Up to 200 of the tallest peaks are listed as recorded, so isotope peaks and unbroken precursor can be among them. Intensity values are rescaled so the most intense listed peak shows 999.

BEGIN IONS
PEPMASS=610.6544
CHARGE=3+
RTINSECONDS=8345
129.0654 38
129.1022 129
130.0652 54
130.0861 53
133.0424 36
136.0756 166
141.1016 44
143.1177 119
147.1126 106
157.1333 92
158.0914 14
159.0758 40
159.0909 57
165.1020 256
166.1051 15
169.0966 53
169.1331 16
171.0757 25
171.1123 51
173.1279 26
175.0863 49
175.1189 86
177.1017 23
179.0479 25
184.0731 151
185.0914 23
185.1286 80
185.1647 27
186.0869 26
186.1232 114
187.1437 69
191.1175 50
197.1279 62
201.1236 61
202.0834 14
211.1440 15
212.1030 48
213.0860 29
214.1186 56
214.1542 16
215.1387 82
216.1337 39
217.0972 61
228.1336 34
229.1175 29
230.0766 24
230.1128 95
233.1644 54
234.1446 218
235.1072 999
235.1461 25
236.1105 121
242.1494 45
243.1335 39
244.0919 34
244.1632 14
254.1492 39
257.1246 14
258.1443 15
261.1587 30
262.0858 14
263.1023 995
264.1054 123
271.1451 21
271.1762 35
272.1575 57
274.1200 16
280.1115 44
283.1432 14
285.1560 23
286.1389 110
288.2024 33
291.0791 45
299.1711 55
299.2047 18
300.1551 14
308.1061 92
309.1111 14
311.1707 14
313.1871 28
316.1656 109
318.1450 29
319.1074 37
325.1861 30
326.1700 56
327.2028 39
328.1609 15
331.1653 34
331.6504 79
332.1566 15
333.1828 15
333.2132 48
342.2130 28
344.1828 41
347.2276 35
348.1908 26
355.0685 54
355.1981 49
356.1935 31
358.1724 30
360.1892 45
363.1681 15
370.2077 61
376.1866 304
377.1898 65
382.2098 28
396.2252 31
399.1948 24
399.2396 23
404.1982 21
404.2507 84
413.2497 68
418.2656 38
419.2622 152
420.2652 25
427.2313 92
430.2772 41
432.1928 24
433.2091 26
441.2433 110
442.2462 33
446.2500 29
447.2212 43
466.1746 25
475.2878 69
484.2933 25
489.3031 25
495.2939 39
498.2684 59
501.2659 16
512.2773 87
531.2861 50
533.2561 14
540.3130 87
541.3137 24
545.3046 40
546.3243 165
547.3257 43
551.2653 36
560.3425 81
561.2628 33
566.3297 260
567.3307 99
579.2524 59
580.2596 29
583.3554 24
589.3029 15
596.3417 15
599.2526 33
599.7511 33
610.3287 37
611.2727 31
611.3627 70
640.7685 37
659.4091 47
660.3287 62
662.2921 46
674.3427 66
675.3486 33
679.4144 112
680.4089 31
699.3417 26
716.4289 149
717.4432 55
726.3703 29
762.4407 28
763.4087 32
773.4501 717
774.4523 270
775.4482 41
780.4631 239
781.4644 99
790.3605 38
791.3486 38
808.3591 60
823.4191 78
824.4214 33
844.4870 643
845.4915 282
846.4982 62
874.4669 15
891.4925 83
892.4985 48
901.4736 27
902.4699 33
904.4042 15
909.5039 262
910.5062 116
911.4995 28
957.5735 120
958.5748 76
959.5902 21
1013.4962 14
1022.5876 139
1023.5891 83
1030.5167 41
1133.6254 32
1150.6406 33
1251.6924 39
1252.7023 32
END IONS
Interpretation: FC[+57.0215]TGLTQIETLFK[+57.0215]SK
Estimated confidence: strong, 90%
Mods: carbamidomethylation on C2 and carbamidomethylation on K13; Elemental formula: C82H132N20O25S; Monoisotopic mass: 1828.9393 Da; Intensity explained: 19%; Backbone bonds with an ion: 12 of 14; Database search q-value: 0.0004; Protein match: Creatine kinase B-type (Ckb, Q04447); Location: 253-267; Organism: Mus musculus
Peak annotations: {"147.1126": "y1 +K", "234.1446": "y2 +S", "419.2622": "y3 +K[+57.0215]", "566.3297": "y4 +F", "679.4144": "y5 +L", "780.4631": "y6 +T", "909.5039": "y7 +E", "1022.5876": "y8 +I", "1150.6406": "y9 +Q", "1251.6924": "y10 +T", "308.1061": "b2 +FC[+57.0215]", "466.1746": "b4 +TG", "808.3591": "b7 +LTQ", "129.1022": "y1-18", "130.0861": "y1-17", "216.1337": "y2-18", "891.4925": "y7-18", "446.2500": "y7-18(2+)", "1133.6254": "y9-17", "662.2921": "b6-18", "790.3605": "b7-18", "280.1115": "a2", "133.0424": "imm C(cam)", "235.1461": "y2 13C", "309.1111": "b2 13C", "420.2652": "y3 13C", "567.3307": "y4 13C", "781.4644": "y6 13C", "892.4985": "y7-18 13C", "910.5062": "y7 13C", "1023.5891": "y8 13C", "1252.7023": "y10 13C"}

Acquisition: Sample organism: Mus musculus. Recorded for this sample: genotype: wild type. Digested with trypsin. Instrument: Q Exactive Plus, HCD.